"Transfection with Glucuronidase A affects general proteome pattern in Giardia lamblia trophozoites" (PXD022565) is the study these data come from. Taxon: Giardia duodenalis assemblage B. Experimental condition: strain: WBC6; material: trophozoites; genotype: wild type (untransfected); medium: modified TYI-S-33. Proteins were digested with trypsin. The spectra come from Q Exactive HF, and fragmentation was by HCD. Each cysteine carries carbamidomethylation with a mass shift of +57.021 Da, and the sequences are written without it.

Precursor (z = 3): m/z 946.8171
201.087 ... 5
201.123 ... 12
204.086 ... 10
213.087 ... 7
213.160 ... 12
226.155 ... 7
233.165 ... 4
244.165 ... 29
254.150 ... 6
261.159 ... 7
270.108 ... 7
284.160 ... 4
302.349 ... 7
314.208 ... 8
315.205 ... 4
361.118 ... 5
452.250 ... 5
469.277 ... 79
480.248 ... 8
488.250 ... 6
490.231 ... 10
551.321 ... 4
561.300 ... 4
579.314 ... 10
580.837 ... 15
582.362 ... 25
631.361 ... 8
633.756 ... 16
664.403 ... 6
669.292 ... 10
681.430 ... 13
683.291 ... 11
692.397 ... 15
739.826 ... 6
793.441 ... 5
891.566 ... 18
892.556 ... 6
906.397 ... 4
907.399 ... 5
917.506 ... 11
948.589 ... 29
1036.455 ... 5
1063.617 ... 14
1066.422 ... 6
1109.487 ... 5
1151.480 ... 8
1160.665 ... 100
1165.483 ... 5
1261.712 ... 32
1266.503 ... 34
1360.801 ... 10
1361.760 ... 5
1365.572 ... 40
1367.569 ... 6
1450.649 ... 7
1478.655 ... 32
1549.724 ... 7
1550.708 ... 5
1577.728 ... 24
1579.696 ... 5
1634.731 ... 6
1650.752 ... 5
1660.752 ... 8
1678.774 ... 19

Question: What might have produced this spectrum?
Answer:
1. AECGGYRIEDDVLVTPDGPIVLPGAPK (99%)

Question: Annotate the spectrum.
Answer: 244.165 [y2 +PK], 315.205 [y3 +A], 469.277 [y5 +PG], 582.362 [y6 +L], 681.430 [y7 +V], 891.566 [y9 +PI], 948.589 [y10 +G], 1063.617 [y11 +D], 1160.665 [y12 +P], 580.837 [y12++], 1261.712 [y13 +T], 631.361 [y13++], 201.087 [b2 +AE], 361.118 [b3 +C], 1036.455 [b9], 1151.480 [b10 +D], 1266.503 [b11 +D], 633.756 [b11++], 1365.572 [b12 +V], 683.291 [b12++], 1478.655 [b13 +L], 739.826 [b13++], 1577.728 [b14 +V], 1678.774 [b15 +T], 226.155 [y2-H2O], 452.250 [y5-NH3], 664.403 [y7-NH3], 1660.752 [b15-H2O], 1549.724 [a14], 201.123 [internal-VT], 213.087 [internal-PD], 213.160 [internal-VL], 270.108 [internal-PDG], 314.208 [internal-LVT], 480.248 [internal-PDGPI], 579.314 [internal-PDGPIV]